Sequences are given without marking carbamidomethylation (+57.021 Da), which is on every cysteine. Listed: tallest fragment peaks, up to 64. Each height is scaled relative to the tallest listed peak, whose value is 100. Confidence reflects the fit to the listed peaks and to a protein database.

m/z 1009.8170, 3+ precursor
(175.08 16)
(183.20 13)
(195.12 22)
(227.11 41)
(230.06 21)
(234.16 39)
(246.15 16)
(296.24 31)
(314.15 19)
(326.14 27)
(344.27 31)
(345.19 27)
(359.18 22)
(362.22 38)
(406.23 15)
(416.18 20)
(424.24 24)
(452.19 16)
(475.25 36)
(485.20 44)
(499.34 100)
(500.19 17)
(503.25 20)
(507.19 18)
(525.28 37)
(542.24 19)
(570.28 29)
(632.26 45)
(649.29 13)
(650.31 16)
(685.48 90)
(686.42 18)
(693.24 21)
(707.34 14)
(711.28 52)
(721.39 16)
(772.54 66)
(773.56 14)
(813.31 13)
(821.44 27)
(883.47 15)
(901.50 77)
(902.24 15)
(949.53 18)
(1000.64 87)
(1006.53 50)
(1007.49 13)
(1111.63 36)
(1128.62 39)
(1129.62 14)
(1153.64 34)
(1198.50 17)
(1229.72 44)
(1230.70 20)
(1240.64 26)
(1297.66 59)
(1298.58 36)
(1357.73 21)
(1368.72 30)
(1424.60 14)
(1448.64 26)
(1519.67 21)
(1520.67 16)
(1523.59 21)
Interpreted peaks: 234.16 y(2) | 362.22 y(3) | 475.25 y(4) | 685.48 y(6) | 772.54 y(7) | 901.50 y(8) | 1000.64 y(9) | 1128.62 y(10) | 1229.72 y(11) | 1357.73 y(12) | 195.12 b(2) | 296.24 b(3) | 424.24 b(4) | 525.28 b(5) | 711.28 b(6) | 1198.50 b(11) | 1424.60 b(13) | 1523.59 b(14) | 344.27 y(3)-H2O | 883.47 y(8)-H2O | 406.23 b(4)-H2O | 507.19 b(5)-H2O | 1111.63 b(10) or y(10)-NH3 | 686.42 y(6) isotope | 773.56 y(7) isotope | 1129.62 y(10) isotope | 1230.70 y(11) isotope
Interpretation: GHTQTWPDTSSPEVM(+15.99)QTQVESPLLQSK
Match confidence: high, 99%
Modified residues: oxidation on M15
Elemental formula: C129H203N35O47S
Calculated monoisotopic mass: 3026.4291 Da
Cleavages seen: 18 of 26
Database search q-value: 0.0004
From protein: Serine/arginine repetitive matrix protein 2 (Srrm2, Q8BTI8)
Species: Mus musculus

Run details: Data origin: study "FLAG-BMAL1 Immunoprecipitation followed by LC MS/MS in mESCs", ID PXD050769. The specimen is from Mus musculus. The study maps the nuclear interactome of the circadian transcription factor BMAL1 in mouse embryonic stem cells. Anti-FLAG immunoprecipitations from nuclear extracts of FLAG-BMAL1 expressing cells are compared with control immunoprecipitations from parental JM8 cells, in duplicate. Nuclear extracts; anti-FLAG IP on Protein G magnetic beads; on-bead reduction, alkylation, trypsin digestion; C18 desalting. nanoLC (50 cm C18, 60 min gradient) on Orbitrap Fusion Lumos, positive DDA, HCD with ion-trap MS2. The sample: strain: embryonic stem cells; material: nuclear extract; genotype: FLAG-BMAL1 expressing; treatment: anti-FLAG immunoprecipitation; extract: anti-FLAG pull-down, on-bead tryptic digest. For digestion, trypsin was used. Fragmentation: HCD. Fragment m/z values are accurate only to about 0.5.